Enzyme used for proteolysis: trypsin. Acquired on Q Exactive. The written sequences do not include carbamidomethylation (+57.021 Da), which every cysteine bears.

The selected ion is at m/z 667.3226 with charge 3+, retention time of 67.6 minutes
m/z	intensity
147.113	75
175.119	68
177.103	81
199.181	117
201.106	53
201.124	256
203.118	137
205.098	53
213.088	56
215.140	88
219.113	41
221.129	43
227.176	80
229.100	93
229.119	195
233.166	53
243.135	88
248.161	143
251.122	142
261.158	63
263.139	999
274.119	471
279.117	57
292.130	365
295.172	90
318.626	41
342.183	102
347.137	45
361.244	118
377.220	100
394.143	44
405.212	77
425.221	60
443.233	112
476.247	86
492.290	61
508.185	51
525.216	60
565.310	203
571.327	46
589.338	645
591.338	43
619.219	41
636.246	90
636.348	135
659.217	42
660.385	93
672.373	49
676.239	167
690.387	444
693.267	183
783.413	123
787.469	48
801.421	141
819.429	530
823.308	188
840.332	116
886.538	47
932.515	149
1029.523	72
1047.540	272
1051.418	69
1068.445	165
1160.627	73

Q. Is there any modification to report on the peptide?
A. No, none.

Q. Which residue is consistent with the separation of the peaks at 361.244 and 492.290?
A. Gap 131.046: methionine (M), residue mass 131.040.

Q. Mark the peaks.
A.
147.113 → y1
177.103 → int. GF-CO
201.106 → int. PM-CO
201.124 → int. LD-CO
205.098 → int. GF
215.140 → int. LT
229.100 → int. PM
229.119 → int. LD
233.166 → int. FL-CO
243.135 → int. IE
248.161 → y2
251.122 → a2
261.158 → int. FL
279.117 → b2
295.172 → y5²⁺
342.183 → int. PML
361.244 → y3
394.143 → b3
443.233 → int. TPML
492.290 → y4
508.185 → b4
571.327 → y5-H2O
589.338 → y5
619.219 → b5-NH3
636.246 → b5
672.373 → y6-H2O
676.239 → b6-NH3
690.387 → y6
693.267 → b6
801.421 → y7-H2O
819.429 → y7
823.308 → b7-NH3
840.332 → b7
932.515 → y8
1029.523 → y9-H2O
1047.540 → y9
1051.418 → b9-NH3
1068.445 → b9
1160.627 → y10

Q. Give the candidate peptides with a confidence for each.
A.
1) FMDNQGFLDIETPMLTK: 99%

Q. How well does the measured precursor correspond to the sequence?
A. Computed m/z 667.3216, giving +1.4 ppm error.

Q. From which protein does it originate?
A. Aspartate--tRNA ligase (aspS, Q7MB41), residues 151 to 167.

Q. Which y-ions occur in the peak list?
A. y1, y2, y3, y4, y5, y6, y7, y8, y9 and y10.

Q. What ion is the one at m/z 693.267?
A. The signal at m/z 693.267 corresponds to b6, namely the first 6 residues (FMDNQG), charge 1+.